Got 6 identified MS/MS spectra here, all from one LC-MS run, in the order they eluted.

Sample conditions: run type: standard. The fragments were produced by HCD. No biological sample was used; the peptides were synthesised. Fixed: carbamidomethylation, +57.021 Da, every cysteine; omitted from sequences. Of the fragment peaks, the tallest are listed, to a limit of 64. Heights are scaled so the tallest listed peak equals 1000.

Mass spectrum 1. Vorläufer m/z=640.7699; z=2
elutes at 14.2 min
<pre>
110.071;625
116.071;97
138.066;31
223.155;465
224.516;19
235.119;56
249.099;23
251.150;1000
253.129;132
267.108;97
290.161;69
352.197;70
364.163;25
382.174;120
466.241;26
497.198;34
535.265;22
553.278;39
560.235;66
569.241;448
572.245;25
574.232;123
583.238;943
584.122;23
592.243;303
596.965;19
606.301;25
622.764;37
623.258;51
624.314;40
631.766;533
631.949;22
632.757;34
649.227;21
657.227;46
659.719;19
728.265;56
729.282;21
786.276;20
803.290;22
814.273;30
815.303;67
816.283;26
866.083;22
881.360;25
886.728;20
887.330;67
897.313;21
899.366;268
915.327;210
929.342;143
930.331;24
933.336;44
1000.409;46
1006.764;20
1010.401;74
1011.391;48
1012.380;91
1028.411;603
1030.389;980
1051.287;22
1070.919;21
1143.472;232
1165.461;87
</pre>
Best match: HLTNSACDEHP
ID confidence: 0.99
Lower-ranked matches: none in contention
Precursor error: +0.1 ppm | Residues the ladder does not order: none
Identified fragments: 110.071 [H immonium], 116.071 [y1], 223.155 [a2], 235.119 [y2-H2O], 249.099 [internal EH-H2O], 251.150 [b2], 253.129 [y2], 267.108 [internal EH], 352.197 [b3], 364.163 [y3-H2O], 382.174 [y3], 466.241 [b4], 497.198 [y4], 535.265 [b5-H2O], 553.278 [b5], 572.245 [y10++], 574.232 [b10-H2O++], 583.238 [b10++], 606.301 [b6-H2O], 624.314 [b6], 631.766 [prec-H2O++], 657.227 [y5], 728.265 [y6], 815.303 [y7], 881.360 [b8-H2O], 899.366 [b8], 929.342 [y8], 1000.409 [a9], 1010.401 [b9-H2O], 1011.391 [b9-NH3], 1012.380 [y9-H2O], 1028.411 [b9], 1030.389 [y9], 1143.472 [y10], 1165.461 [b10]

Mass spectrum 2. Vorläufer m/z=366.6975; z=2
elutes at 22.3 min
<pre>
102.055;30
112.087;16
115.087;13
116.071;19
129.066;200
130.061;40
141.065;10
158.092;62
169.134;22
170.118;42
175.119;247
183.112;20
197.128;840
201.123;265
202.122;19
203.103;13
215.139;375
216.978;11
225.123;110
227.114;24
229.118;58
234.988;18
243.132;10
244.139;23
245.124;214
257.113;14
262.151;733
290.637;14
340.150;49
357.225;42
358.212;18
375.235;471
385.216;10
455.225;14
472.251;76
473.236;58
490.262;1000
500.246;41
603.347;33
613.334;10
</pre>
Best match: EIDISR
ID confidence: 0.99
Lower-ranked matches: none in contention
Precursor error: -1.3 ppm | Residues the ladder does not order: none
Identified fragments: 102.055 [a1], 112.087 [R-NH3 immonium], 158.092 [y1-NH3], 175.119 [y1], 183.112 [internal IS-H2O], 201.123 [internal IS], 215.139 [a2], 225.123 [b2-H2O], 229.118 [internal ID], 243.132 [b2], 244.139 [y2-H2O], 245.124 [y2-NH3], 262.151 [y2], 340.150 [b3-H2O], 357.225 [y3-H2O], 358.212 [y3-NH3], 375.235 [y3], 472.251 [y4-H2O], 473.236 [y4-NH3], 490.262 [y4], 603.347 [y5]

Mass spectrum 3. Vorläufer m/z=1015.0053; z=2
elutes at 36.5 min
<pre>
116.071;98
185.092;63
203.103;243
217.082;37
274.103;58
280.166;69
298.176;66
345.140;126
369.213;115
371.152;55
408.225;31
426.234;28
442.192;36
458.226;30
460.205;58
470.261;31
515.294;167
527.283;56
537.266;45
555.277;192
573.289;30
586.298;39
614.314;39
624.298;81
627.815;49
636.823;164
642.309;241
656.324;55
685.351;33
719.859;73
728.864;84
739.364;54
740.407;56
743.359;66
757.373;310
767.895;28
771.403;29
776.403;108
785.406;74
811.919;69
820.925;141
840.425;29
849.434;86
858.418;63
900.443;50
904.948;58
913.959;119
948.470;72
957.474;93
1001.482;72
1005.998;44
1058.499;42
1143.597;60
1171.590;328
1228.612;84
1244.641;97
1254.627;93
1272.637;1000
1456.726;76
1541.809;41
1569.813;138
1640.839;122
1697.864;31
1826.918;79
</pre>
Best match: STLGRPQCTGLTPSLAGESP
ID confidence: 0.99
Lower-ranked matches: none in contention
Precursor error: +0.7 ppm | Residues the ladder does not order: S1-R5, P6-Q7
Identified fragments: 116.071 [y1], 185.092 [y2-H2O], 203.103 [y2], 217.082 [internal ES], 274.103 [internal GES], 280.166 [internal PSL-H2O], 298.176 [internal PSL], 345.140 [internal AGES], 369.213 [internal GLTP], 371.152 [y4-H2O], 426.234 [internal PSLAG], 442.192 [y5-H2O], 460.205 [y5], 515.294 [b5], 555.277 [y6-H2O], 573.289 [y6], 586.298 [b11++], 627.815 [b12-H2O++], 636.823 [b12++], 642.309 [y7-H2O], 685.351 [b13++], 719.859 [b14-H2O++], 728.864 [b14++], 739.364 [y8-H2O], 740.407 [b7], 757.373 [y8], 776.403 [b15-H2O++], 785.406 [b15++], 811.919 [b16-H2O++], 820.925 [b16++], 849.434 [b17++], 858.418 [y9], 900.443 [b8], 904.948 [b18-H2O++], 913.959 [b18++], 948.470 [b19-H2O++], 957.474 [b19++], 1001.482 [b9], 1005.998 [prec-H2O++], 1058.499 [b10], 1143.597 [a11], 1171.590 [b11], 1244.641 [a12], 1254.627 [b12-H2O], 1272.637 [b12], 1456.726 [b14], 1541.809 [a15], 1569.813 [b15], 1640.839 [b16], 1697.864 [b17], 1826.918 [b18]

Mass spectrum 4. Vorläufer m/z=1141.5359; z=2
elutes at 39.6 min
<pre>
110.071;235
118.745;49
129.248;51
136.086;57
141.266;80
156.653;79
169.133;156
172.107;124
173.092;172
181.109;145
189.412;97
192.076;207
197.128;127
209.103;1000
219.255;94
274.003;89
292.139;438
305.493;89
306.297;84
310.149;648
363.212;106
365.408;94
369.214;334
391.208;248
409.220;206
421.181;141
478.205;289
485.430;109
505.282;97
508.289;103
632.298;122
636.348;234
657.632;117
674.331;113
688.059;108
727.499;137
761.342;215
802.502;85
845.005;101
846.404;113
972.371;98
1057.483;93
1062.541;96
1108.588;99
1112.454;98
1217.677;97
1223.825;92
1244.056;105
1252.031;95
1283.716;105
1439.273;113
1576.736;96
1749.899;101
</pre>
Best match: AHTVVQLDCEPWGPGHEPVGP
ID confidence: 0.90
Lower-ranked matches: none in contention
Precursor error: -0.6 ppm | Residues the ladder does not order: A1-H2, L7-W12, G13-E17, P18-V19, G20-P21
Identified fragments: 110.071 [H immonium], 169.133 [internal PV-CO], 173.092 [y2], 181.109 [a2], 197.128 [internal PV], 209.103 [b2], 292.139 [b3-H2O], 310.149 [b3], 369.214 [y4], 391.208 [b4-H2O], 409.220 [b4], 421.181 [internal PGHE], 508.289 [b5], 632.298 [internal PWGPGH], 636.348 [b6], 674.331 [y7-H2O], 846.404 [y9]

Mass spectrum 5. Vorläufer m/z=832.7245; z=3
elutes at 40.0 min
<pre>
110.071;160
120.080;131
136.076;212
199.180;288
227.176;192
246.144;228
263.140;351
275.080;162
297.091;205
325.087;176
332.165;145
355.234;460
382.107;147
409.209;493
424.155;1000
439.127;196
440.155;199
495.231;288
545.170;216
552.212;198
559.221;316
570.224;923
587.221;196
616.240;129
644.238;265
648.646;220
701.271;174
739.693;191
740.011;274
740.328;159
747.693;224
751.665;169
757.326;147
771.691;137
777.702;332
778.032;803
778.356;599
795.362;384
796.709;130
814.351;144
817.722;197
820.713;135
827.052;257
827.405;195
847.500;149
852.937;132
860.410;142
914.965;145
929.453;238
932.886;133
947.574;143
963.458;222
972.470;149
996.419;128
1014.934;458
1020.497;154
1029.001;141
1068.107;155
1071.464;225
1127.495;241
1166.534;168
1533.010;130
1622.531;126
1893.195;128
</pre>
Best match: ILQLHELVTTHCCNHSLCNF
ID confidence: 0.90
Lower-ranked matches: none in contention
Precursor error: +0.3 ppm | Residues the ladder does not order: H5-L7, V8-N14, H15-S16, C18-F20
Identified fragments: 110.071 [H immonium], 120.080 [F immonium], 199.180 [a2], 227.176 [b2], 355.234 [b3], 440.155 [y3], 827.052 [prec-NH3+++], 847.500 [b7], 860.410 [b14++], 963.458 [b16-H2O++], 972.470 [b16++], 1014.934 [y16++], 1020.497 [b17-NH3++], 1029.001 [b17++], 1071.464 [y17++]

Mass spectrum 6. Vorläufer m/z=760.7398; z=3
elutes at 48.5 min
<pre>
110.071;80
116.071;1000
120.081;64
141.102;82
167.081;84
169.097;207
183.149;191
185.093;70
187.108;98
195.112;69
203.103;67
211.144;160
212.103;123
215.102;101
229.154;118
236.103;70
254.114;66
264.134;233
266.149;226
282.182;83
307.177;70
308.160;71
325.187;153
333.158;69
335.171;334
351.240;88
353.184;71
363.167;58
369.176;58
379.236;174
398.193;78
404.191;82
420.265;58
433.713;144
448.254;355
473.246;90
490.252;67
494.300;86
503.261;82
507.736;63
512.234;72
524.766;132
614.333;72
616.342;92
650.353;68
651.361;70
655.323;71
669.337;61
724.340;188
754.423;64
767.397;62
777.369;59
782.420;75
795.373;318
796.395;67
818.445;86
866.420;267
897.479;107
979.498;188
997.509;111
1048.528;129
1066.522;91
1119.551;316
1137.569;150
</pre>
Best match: NPLFDHAALSAPLPAPSSPPALP
ID confidence: 0.99
Lower-ranked matches: none in contention
Precursor error: +1.1 ppm | Residues the ladder does not order: N1-P2, F4-H6, P12-S18, P19-A21
Identified fragments: 110.071 [H immonium], 116.071 [y1], 120.081 [F immonium], 141.102 [internal AP-CO], 167.081 [internal PS-H2O], 169.097 [internal AP], 185.093 [internal PS], 195.112 [internal PP], 211.144 [y2-H2O], 212.103 [b2], 229.154 [y2], 266.149 [internal PAP], 282.182 [y3-H2O], 307.177 [b3-H2O], 308.160 [b3-NH3], 325.187 [b3], 353.184 [internal PAPS], 369.176 [internal PSSP], 379.236 [y4-H2O], 398.193 [b7++], 433.713 [b8++], 490.252 [b9++], 494.300 [y5], 524.766 [b10-H2O++], 650.353 [y7-H2O], 724.340 [b6], 777.369 [b7-H2O], 795.373 [b7], 818.445 [y9-H2O], 866.420 [b8], 979.498 [b9], 1048.528 [b10-H2O], 1066.522 [b10], 1119.551 [b11-H2O], 1137.569 [b11]